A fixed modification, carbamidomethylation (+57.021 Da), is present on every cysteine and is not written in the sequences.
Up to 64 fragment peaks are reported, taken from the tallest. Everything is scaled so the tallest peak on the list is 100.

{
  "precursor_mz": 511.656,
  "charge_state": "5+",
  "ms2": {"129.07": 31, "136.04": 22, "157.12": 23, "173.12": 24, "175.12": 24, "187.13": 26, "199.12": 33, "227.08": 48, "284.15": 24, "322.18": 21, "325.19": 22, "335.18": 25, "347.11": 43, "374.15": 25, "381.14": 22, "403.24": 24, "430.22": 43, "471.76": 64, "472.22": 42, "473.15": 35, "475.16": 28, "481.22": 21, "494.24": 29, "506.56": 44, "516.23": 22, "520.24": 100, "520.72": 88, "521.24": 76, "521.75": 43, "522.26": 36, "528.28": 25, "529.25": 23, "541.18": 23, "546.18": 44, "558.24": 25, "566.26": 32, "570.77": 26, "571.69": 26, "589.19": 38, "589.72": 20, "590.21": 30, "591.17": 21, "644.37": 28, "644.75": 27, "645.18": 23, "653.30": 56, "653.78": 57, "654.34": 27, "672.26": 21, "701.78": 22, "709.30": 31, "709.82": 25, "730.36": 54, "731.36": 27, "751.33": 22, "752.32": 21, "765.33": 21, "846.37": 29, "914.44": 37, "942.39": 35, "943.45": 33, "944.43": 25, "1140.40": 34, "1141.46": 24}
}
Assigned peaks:
175.12 y_1 +R
322.18 y_2 +F
546.18 y_4 +SH
730.36 y_6 +AL
942.39 y_8 +PD
471.76 y_8²⁺
520.24 y_9²⁺ +P
751.33 b_6
914.44 b_7 +Y
1140.40 b_9 +PE
644.37 b_10²⁺ +F
709.30 b_11²⁺ +E
157.12 y_1-H2O
528.28 y_4-H2O
846.37 b_14-H2O²⁺
570.77 b_9²⁺ or b_14³⁺
136.04 imm. Y
731.36 y_6 13C
1141.46 b_9 13C
Best hit: KHLGWEYPEFEVPPDALSHFR
Confidence: 99%
Mods: none; Bond coverage: 11 of 20; From protein: Transketolase (Tery_0450, Q119B5); Protein positions: 282-302; Species: Trichodesmium erythraeum

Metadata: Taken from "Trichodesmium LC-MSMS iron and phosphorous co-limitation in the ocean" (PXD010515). The sample derives from Trichodesmium erythraeum IMS101. Sample details: strain: IMS101. Digested with trypsin. Tandem mass spectra were obtained on Orbitrap Fusion. Expect fragment mass errors of up to 0.5 m/z.